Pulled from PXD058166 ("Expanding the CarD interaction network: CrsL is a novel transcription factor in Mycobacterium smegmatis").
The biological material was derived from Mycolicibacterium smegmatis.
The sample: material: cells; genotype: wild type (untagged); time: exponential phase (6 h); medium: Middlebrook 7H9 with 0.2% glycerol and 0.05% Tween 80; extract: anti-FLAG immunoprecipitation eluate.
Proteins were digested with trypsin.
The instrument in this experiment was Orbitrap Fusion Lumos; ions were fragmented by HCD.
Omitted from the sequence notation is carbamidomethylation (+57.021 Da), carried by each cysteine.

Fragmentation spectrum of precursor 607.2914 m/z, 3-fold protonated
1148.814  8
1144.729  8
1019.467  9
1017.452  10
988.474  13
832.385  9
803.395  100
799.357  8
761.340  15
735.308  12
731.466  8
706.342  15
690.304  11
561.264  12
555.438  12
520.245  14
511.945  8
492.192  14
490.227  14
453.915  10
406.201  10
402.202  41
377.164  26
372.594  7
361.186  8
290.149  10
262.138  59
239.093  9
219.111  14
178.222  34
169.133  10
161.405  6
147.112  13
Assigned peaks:
* 406.20 = y4
* 520.25 = y5
* 706.34 = y7
* 803.40 = y8
* 402.20 = y8^2
* 988.47 = y10
* 219.11 = b2
* 290.15 = b3
* 361.19 = b4
* 490.23 = b5
* 561.26 = b6
* 690.30 = b7
* 761.34 = b8
* 832.39 = b9
* 1017.45 = b11
First choice: FAAAEAEAANAPVSNGSSR
ID confidence: secure, 99%
Not ruled out: n/a
Intensity explained: 53%; Organism: Mycolicibacterium smegmatis; Order not shown by the fragments: F1-A2, N10-A11, V13-S14, G16-R19